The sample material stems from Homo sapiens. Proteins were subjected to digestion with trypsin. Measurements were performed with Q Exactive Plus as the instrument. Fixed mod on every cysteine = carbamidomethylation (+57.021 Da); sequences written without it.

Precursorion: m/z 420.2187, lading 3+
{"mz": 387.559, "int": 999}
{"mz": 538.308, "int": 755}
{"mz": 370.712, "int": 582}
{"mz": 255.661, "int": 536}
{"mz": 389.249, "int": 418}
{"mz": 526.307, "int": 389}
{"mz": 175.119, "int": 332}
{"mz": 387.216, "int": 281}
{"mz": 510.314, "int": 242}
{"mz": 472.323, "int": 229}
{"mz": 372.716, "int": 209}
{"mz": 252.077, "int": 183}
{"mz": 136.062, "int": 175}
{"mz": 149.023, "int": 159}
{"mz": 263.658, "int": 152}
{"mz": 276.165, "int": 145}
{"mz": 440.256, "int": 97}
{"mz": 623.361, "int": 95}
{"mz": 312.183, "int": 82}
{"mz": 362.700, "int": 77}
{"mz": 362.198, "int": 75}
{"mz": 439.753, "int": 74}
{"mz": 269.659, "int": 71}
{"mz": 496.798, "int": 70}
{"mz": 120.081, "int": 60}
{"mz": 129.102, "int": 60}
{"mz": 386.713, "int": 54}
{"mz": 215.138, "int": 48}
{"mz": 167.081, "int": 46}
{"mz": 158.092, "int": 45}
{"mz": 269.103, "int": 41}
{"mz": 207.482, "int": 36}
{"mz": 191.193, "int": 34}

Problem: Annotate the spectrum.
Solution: y1+ +R at 175.12, y2+ +T at 276.17, y3+ +I at 389.25, y4+ +H at 526.31, y4++ at 263.66, y5+ +P at 623.36, y5++ at 312.18, y1-NH3+ at 158.09, b5-H3PO4+ at 538.31, b5-H3PO4++ at 269.66, b7-H3PO4++ at 386.71, p-H3PO4+++ at 387.56, int(IT) at 215.14

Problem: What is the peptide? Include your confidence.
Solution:
#1 RQLS[Phospho]APHITR: very high

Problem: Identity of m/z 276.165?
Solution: The ion at m/z 276.165 is y2+, corresponding to the last 2 residues (TR), charge 1+.

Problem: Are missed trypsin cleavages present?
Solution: The count is 1, after R1.

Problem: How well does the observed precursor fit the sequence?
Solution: The error is 0.0 ppm, given a calculated m/z of 420.2187.

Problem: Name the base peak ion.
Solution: The peak at m/z 387.559 belongs to p-H3PO4+++, i.e. the whole peptide after loss of phosphoric acid.